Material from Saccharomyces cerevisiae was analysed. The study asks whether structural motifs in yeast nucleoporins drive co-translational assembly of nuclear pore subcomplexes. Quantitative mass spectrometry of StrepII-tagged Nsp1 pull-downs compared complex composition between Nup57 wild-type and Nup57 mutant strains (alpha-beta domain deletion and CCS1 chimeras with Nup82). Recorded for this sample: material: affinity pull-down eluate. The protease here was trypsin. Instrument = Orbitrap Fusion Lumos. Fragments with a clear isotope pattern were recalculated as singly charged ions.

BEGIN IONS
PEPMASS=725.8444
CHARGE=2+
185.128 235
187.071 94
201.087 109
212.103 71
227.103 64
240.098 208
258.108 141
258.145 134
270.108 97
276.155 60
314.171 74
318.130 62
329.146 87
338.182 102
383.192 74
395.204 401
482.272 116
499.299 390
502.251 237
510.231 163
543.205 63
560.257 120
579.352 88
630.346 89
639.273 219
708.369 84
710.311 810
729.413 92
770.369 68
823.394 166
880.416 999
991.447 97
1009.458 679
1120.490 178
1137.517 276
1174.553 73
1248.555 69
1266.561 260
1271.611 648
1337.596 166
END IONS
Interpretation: EALQEGGM[Oxidation]KTQSR [0.70]
Neutral mass: 1449.674 Da
Ion assignments: b(2)+ at 201.087, b(3)+ at 314.171, y(10)-H2O++ at 560.257, y(7)+ at 823.394, y(8)+ at 880.416, y(9)-H2O+ at 991.447, y(9)+ at 1009.458, y(10)-NH3+ at 1120.490, y(10)+ at 1137.517